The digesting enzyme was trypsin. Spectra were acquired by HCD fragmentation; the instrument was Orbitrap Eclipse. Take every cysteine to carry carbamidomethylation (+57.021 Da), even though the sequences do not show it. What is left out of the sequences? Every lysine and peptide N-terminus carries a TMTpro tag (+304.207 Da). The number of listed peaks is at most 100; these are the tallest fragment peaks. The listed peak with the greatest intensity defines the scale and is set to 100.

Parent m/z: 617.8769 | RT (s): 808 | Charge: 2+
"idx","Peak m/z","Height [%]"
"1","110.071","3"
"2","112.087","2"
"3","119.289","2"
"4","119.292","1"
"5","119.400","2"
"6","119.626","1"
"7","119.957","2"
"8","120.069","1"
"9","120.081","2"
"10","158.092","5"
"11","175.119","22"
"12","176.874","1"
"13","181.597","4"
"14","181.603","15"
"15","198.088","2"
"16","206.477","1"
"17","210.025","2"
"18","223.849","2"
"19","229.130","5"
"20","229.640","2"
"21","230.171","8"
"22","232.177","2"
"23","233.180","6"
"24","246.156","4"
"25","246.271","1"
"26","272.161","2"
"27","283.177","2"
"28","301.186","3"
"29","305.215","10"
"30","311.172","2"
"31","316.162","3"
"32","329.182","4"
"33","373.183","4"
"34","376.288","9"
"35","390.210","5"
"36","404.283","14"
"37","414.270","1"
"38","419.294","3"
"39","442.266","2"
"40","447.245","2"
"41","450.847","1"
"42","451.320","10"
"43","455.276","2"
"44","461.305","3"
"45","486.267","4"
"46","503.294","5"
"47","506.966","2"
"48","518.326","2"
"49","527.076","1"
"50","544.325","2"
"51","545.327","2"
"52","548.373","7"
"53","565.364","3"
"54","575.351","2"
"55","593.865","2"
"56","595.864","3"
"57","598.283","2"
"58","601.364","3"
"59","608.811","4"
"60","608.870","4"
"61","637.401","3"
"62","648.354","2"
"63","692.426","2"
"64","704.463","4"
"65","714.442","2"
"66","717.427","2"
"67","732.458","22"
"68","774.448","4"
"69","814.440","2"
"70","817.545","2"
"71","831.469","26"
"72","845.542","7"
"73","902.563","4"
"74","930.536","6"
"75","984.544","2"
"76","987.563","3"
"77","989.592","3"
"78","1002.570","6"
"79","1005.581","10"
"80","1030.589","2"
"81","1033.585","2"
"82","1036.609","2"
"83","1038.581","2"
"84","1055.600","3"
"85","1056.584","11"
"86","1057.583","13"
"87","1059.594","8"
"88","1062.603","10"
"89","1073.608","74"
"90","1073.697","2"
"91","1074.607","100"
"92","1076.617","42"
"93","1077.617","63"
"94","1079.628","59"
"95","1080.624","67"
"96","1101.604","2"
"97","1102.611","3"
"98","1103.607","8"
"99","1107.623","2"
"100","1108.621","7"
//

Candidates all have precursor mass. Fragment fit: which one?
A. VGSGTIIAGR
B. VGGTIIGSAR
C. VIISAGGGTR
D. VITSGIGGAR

VGGTIIGSAR, option B. For the b and y ions, the match counts are 5 for A, 14 for B, 6 for C and 5 for D.

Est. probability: 99%
Annotated peaks: 175.12 y1 | 246.16 y2 | 390.21 y4 | 503.29 y5 | 717.43 y7 | 774.45 y8 | 831.47 y9 | 404.28 b1 | 461.31 b2 | 518.33 b3 | 732.46 b5 | 845.54 b6 | 902.56 b7 | 989.59 b8 | 158.09 y1-17 | 229.13 y2-17 | 316.16 y3-17 | 373.18 y4-17 | 486.27 y5-17 | 814.44 y9-17 | 601.36 b4-18 | 714.44 b5-18 | 376.29 a1 | 704.46 a5 | 817.55 a6 | 608.87 precursor-18^2+ | 112.09 Imm-R-17 | 305.22 whole tag